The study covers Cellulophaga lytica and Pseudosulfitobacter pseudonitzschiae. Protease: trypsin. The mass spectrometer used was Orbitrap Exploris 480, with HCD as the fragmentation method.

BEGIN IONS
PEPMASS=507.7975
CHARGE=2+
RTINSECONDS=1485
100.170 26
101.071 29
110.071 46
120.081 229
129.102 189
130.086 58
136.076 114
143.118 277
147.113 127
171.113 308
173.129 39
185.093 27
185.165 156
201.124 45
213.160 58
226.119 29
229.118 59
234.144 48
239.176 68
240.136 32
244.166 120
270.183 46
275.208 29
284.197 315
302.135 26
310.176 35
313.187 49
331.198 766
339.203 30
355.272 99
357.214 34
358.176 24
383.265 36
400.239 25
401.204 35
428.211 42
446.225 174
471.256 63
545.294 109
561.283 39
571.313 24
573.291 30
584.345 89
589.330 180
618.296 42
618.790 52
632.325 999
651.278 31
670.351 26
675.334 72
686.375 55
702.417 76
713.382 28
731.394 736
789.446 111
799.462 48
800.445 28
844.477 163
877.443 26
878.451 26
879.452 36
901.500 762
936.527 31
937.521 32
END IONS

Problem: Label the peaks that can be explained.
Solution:
147.113	y1 +K
234.144	y2 +S
331.198	y3 +P
446.225	y4 +D
545.294	y5 +V
632.325	y6 +S
731.394	y7 +V
844.477	y8 +L
901.500	y9 +G
171.113	b2 +IG
284.197	b3 +L
383.265	b4 +V
129.102	y1-H2O
130.086	y1-NH3
313.187	y3-H2O
428.211	y4-H2O
713.382	y7-H2O
143.118	a2
355.272	a4
185.093	internal PS
185.165	internal LV-CO
213.160	internal LV
270.183	internal GLV
302.135	internal SVD
357.214	internal GLVS
401.204	internal VSVD

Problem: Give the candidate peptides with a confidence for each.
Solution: IGLVSVDPSK 99%

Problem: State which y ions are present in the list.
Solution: y1, y2, y3, y4, y5, y6, y7, y8 and y9.

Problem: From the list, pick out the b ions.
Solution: b2, b3 and b4.